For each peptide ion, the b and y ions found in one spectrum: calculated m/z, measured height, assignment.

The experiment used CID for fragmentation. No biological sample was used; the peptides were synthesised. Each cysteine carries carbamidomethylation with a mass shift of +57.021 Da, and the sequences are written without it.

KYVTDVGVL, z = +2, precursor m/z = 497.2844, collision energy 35
231.170   20 [y2]
288.192   50 [y3]
292.166   10 [b2]
382.203   30 [b7^2+]
387.260   30 [y4]
391.234   90 [b3]
431.737   430 [b8^2+]
603.335   80 [y6]
607.309   40 [b5]
702.403   10 [y7]
706.377   160 [b6]
763.398   210 [b7]
862.467   1000 [b8]

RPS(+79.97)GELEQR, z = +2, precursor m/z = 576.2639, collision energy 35
175.119   20 [y1]
254.161   1000 [b2]
303.178   310 [y2]
304.115   30 [b5^2+]
432.220   30 [y3]
545.304   100 [y4]
607.224   30 [b5]
674.347   10 [y5]
720.308   30 [b6]
731.368   230 [y6]
849.350   150 [b7]
898.367   880 [y7]
977.409   20 [b8]

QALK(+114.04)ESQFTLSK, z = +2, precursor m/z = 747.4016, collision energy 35
234.145   150 [y2]
313.187   70 [b3]
347.229   160 [y3]
448.277   300 [y4]
450.233   10 [b7^2+]
555.325   50 [b4]
574.291   30 [b9^2+]
591.312   640 [y9^2+]
595.345   280 [y5]
630.833   20 [b10^2+]
647.854   800 [y10^2+]
674.349   60 [b11^2+]
683.372   130 [y11^2+]
684.367   70 [b5]
723.404   160 [y6]
771.400   20 [b6]
810.436   680 [y7]
899.458   50 [b7]
939.478   1000 [y8]
1046.526   60 [b8]
1147.574   30 [b9]
1181.616   170 [y9]
1260.658   90 [b10]
1294.700   100 [y10]
1347.690   40 [b11]

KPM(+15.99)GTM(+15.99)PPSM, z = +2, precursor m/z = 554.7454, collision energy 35
226.155   70 [b2]
237.090   20 [y2]
334.143   70 [y3]
373.190   30 [b3]
388.177   40 [b7^2+]
430.212   20 [b4]
431.196   1000 [y4]
436.704   90 [b8^2+]
480.220   430 [b9^2+]
531.260   70 [b5]
578.231   40 [y5]
678.295   890 [b6]
679.279   270 [y6]
736.300   20 [y7]
775.348   70 [b7]
883.336   70 [y8]
959.432   40 [b9]

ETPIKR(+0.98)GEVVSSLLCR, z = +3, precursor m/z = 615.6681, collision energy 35
175.119   10 [y1]
231.098   50 [b2]
324.679   10 [y5^2+]
335.150   310 [y2]
368.195   80 [y6^2+]
417.729   130 [y7^2+]
441.234   60 [b4]
448.234   1000 [y3]
456.743   30 [b8^2+]
467.263   70 [y8^2+]
506.277   170 [b9^2+]
531.784   20 [y9^2+]
555.811   460 [b10^2+]
560.295   30 [y10^2+]
561.318   330 [y4]
569.329   40 [b5]
599.327   210 [b11^2+]
638.838   20 [y11^2+]
642.843   100 [b12^2+]
648.350   400 [y5]
699.385   500 [b13^2+]
702.885   40 [y12^2+]
726.414   20 [b6]
735.382   860 [y6]
755.927   210 [b14^2+]
759.427   20 [y13^2+]
783.436   10 [b7]
807.953   470 [y14^2+]
834.450   250 [y7]
835.943   180 [b15^2+]
858.477   20 [y15^2+]
912.479   30 [b8]
933.519   30 [y8]
1011.547   50 [b9]
1110.615   10 [b10]

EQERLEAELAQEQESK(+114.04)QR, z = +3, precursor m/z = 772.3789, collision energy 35
258.108   110 [b2]
272.130   20 [b4^2+]
303.178   190 [y2]
316.677   20 [y4^2+]
328.672   100 [b5^2+]
381.199   30 [y5^2+]
387.151   50 [b3]
393.193   20 [b6^2+]
428.712   120 [b7^2+]
445.228   100 [y6^2+]
493.233   130 [b8^2+]
509.749   60 [y7^2+]
543.252   90 [b4]
545.315   310 [y3]
549.775   280 [b9^2+]
573.779   120 [y8^2+]
585.293   310 [b10^2+]
609.297   220 [y9^2+]
632.347   1000 [y4]
649.323   130 [b11^2+]
656.336   120 [b5]
665.839   250 [y10^2+]
713.844   460 [b12^2+]
730.360   200 [y11^2+]
761.390   660 [y5]
765.879   20 [y12^2+]
777.873   20 [b13^2+]
785.379   170 [b6]
830.400   90 [y13^2+]
842.395   240 [b14^2+]
856.416   240 [b7]
885.911   70 [b15^2+]
886.942   100 [y14^2+]
889.449   650 [y6]
964.993   100 [y15^2+]
985.458   470 [b8]
1006.980   240 [b16^2+]
1018.491   520 [y7]
1029.514   60 [y16^2+]
1071.009   210 [b17^2+]
1098.543   370 [b9]
1146.550   270 [y8]
1169.580   500 [b10]
1217.587   90 [y9]
1297.638   180 [b11]
1330.671   20 [y10]
1426.681   110 [b12]
1554.740   10 [b13]

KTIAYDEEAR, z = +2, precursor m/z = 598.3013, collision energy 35
175.119   20 [y1]
230.150   80 [b2]
246.156   470 [y2]
343.234   40 [b3]
375.199   50 [y3]
391.669   10 [y6^2+]
414.271   120 [b4]
475.727   20 [b8^2+]
483.730   30 [y8^2+]
504.241   330 [y4]
534.254   20 [y9^2+]
577.334   130 [b5]
619.268   360 [y5]
692.361   200 [b6]
782.332   590 [y6]
821.404   80 [b7]
853.369   690 [y7]
950.447   340 [b8]
966.453   870 [y8]
1021.484   50 [b9]
1067.500   1000 [y9]